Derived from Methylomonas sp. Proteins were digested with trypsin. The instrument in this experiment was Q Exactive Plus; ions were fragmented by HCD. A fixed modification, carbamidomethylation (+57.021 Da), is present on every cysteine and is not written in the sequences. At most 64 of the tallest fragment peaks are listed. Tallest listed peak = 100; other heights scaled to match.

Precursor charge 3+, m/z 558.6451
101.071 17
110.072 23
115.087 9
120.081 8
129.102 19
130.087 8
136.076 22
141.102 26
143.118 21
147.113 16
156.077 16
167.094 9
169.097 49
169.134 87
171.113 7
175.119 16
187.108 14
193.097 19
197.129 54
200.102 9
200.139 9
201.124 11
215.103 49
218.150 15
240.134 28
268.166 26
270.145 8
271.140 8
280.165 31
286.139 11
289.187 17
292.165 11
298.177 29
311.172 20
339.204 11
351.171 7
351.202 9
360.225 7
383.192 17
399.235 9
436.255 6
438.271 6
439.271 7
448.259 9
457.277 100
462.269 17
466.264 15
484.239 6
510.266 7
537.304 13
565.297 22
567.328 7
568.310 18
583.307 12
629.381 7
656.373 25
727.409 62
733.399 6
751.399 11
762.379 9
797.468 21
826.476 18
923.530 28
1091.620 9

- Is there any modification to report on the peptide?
  No, there is none to report.

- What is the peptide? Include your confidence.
  VDAPVTPAPVAAQPAAAK - very strong, 99%

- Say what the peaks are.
  - y1, 147.113
- y2, 218.150
- y3, 289.187
- y4, 360.225
- y5, 457.277
- y7, 656.373
- y8, 727.409
- y9, 826.476
- y10, 923.530
- y10(2+), 462.269
- y12, 1091.620
- b2, 215.103
- b3, 286.139
- b4, 383.192
- b6, 583.307
- b8, 751.399
- y1-H2O, 129.102
- y1-NH3, 130.087
- y2-H2O, 200.139
- y2-NH3, 201.124
- y6-NH3, 568.310
- b6-H2O, 565.297
- a2, 187.108
- int AP-CO, 141.102
- int VA-CO, 143.118
- int AP, 169.097
- int PV-CO, 169.134
- int VA, 171.113
- int PV, 197.129
- int AQ, 200.102
- int PAA, 240.134
- int APV, 268.166
- int TPA, 270.145
- int AAQ, 271.140
- int PVT-H2O, 280.165
- int PVT, 298.177
- int PAAA, 311.172
- int APVA, 339.204
- int PAPVA, 436.255
- int PVTPA, 466.264
- Q immonium, 101.071

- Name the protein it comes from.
  Copper oxidase (A1356_13240, A0A177NNE0, Methylomonas koyamae), residues 202 to 219.